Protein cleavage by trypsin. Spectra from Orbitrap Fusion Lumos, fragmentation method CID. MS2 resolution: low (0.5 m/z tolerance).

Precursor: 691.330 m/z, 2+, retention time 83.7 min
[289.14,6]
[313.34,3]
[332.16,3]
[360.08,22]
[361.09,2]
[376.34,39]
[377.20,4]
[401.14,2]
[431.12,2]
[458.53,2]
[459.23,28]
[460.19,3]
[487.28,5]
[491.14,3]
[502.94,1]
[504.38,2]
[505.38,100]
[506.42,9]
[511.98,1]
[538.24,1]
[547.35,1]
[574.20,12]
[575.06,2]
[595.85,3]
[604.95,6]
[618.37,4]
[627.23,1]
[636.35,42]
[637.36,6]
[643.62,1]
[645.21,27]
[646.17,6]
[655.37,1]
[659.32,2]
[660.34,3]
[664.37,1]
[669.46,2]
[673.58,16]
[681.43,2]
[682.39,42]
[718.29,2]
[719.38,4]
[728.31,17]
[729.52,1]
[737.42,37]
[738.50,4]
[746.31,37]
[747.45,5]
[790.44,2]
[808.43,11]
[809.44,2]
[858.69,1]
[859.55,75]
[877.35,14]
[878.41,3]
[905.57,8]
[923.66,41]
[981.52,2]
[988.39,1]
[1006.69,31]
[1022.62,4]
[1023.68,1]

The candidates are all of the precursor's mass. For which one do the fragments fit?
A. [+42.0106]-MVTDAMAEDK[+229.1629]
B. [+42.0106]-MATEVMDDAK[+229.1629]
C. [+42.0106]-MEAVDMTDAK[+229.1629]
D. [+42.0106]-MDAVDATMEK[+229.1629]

D

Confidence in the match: 0.99
Ions assigned: 376.34: y1, 505.38: y2, 636.35: y3, 737.42: y4, 808.43: y5, 923.66: y6, 1022.62: y7, 604.95: y9 2+, 289.14: b2, 360.08: b3, 459.23: b4, 574.20: b5, 645.21: b6, 746.31: b7, 877.35: b8, 487.28: y2-H2O, 618.37: y3-H2O, 719.38: y4-H2O, 595.85: y9-H2O 2+, 728.31: b7-H2O, 332.16: a3, 431.12: a4, 682.39: prec-H2O 2+, 361.09: b3 iso1, 377.20: y1 iso1, 460.19: b4 iso1, 506.42: y2 iso1, 575.06: b5 iso1, 637.36: y3 iso1, 646.17: b6 iso1, 738.50: y4 iso1, 747.45: b7 iso1, 809.44: y5 iso1, 878.41: b8 iso1, 1023.68: y7 iso1